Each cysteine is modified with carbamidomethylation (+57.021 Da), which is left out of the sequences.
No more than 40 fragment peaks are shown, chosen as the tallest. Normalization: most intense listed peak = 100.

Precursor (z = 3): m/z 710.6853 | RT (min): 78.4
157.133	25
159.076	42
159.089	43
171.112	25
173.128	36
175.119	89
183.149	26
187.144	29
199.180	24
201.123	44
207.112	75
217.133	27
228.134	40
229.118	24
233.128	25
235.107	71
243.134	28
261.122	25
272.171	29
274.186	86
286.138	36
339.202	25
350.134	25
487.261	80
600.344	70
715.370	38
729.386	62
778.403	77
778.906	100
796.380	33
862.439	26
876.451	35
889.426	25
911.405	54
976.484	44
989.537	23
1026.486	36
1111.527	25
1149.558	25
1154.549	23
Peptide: SAFSDLIEIQHELEEDVR (confidence 90%)
Formula: C92H144N24O34 | Calculated mass: 2129.0277 Da | Mass error: +3.0 ppm | Matched intensity: 22% | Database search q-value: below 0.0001 | Protein: Lon N-terminal domain-containing protein (PTTT1_LOCUS37390, A0A8J9X6G6) | Position in protein: 260-277 | Order taken from the database: S1-A2, F3-I9, E12-D16
What each peak is: b2 = 159.076, y1 = 175.119, y2 = 274.186, internal-FSD = 350.134, y7 = 889.426, b9 = 976.484, y8 = 1026.486, y9 = 1154.549

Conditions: Derived from Phaeodactylum tricornutum. Protease for the digest: trypsin. Instrument = Q Exactive Plus.